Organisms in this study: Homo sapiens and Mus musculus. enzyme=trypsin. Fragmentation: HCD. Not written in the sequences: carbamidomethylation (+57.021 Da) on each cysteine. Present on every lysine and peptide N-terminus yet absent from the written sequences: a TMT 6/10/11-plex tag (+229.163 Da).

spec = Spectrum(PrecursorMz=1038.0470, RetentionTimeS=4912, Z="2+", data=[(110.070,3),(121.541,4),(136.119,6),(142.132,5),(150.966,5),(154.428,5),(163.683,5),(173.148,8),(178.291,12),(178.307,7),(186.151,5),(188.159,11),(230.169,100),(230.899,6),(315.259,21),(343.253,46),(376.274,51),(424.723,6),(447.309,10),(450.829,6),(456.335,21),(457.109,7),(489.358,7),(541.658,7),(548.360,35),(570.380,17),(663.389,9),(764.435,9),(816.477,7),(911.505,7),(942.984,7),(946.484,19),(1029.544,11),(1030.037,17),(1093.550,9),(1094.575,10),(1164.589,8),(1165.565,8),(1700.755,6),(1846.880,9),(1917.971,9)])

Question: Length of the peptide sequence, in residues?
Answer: 14 residues.

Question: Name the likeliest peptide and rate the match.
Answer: LLNCSEFAFTDTAK
How sure: very high, 99%
Lower-ranked matches: nothing close

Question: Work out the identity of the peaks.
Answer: 230.17 cleaved tag, 315.26 a1, 343.25 b1, 376.27 y1, 447.31 y2, 456.34 b2, 548.36 y3, 570.38 b3, 663.39 y4, 764.44 y5, 911.51 y6, 946.48 b6, 1029.54 p-17^2+, 1030.04 p-17^2+ isotope, 1093.55 b7, 1164.59 b8